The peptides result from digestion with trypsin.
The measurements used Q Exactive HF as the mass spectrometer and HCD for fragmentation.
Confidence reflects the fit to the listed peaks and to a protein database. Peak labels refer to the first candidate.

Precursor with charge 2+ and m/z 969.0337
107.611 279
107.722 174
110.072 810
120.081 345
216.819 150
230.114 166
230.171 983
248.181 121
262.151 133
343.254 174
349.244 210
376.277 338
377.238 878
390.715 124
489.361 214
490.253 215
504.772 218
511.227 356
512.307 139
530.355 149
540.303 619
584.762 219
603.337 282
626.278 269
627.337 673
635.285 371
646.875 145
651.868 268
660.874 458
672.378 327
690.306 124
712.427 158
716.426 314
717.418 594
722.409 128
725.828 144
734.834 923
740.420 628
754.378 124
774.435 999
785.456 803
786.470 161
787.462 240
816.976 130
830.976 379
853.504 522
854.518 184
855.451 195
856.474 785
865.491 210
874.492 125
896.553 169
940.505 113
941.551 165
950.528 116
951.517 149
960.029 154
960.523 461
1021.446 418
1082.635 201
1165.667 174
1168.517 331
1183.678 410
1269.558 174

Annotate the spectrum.
mz,ion
754.378,y7
343.254,b1 +[TMT6plex]-L
672.378,b4 +AEE
785.456,b5 +L
1082.635,b8 +PSL
1183.678,b9 +T
660.874,b10(2+) +H
717.418,b11(2+) +L
774.435,b12(2+) +N
830.976,b13(2+) +L
874.492,b14(2+) +S
1165.667,b9-H2O
651.868,b10-H2O(2+)
865.491,b14-H2O(2+)
960.029,parent-H2O(2+)
960.523,parent-NH3(2+)
110.072,immonium H
230.171,cleaved tag

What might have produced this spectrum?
{"[TMT6plex]-LAEELPSLTHLNLSGN": 0.99}

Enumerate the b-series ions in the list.
b1, b4, b5, b8, b9, b10, b11, b12, b13 and b14.

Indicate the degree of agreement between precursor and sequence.
The computed m/z is 969.0307; the error is therefore +3.1 ppm.

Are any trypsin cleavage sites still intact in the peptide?
Missed cleavages: none.